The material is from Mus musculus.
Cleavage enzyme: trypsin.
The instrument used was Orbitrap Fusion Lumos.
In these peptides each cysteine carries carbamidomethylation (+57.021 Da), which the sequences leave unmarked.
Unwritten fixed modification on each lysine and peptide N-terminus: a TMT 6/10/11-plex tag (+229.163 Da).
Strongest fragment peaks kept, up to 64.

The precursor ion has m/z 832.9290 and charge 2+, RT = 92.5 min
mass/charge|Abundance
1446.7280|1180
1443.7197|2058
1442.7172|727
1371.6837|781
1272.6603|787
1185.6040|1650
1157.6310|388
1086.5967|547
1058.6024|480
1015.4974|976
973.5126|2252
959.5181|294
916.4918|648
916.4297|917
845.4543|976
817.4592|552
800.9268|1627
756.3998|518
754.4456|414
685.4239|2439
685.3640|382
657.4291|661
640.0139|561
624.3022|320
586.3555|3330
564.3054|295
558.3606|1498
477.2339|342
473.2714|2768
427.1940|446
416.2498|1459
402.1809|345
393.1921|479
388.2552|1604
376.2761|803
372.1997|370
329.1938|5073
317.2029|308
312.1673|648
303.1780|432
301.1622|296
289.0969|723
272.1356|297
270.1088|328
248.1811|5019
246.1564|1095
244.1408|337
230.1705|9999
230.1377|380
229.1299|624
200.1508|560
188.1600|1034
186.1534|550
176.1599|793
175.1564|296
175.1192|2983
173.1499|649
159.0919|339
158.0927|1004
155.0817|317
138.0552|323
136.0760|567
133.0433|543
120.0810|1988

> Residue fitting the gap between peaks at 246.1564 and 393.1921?
Here the gap is 147.0357, a match for methionine (M) with oxidation with its residue mass of 147.0354.

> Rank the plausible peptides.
{"WGLVCAGLADM(ox)AR": 0.99}

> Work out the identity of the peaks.
* 133.0433 = immonium C(cam)
* 158.0927 = y1-NH3
* 159.0919 = immonium W
* 175.1192 = y1
* 229.1299 = y2-NH3
* 230.1705 = intact tag
* 246.1564 = y2
* 289.0969 = CAG internal
* 329.1938 = y3-CH4SO
* 388.2552 = a1
* 393.1921 = y3
* 402.1809 = CAGL internal
* 416.2498 = b1
* 473.2714 = b2
* 558.3606 = a3
* 586.3555 = b3
* 657.4291 = a4
* 685.3640 = y7-CH4SO
* 685.4239 = b4
* 756.3998 = y8-CH4SO
* 800.9268 = precursor-CH4SO++
* 817.4592 = a5
* 845.4543 = b5
* 916.4297 = y9-CH4SO
* 916.4918 = b6
* 973.5126 = b7
* 1015.4974 = y10-CH4SO
* 1058.6024 = a8
* 1086.5967 = b8
* 1157.6310 = b9
* 1185.6040 = y12-CH4SO
* 1272.6603 = b10

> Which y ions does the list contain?
y1, y2 and y3.

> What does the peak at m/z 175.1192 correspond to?
The ion at m/z 175.1192 is y1, corresponding to the last residue (R), charge 1+.

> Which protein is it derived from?
Mitochondrial pyruvate carrier 2 (Mpc2, Q9D023), residues 50 to 62.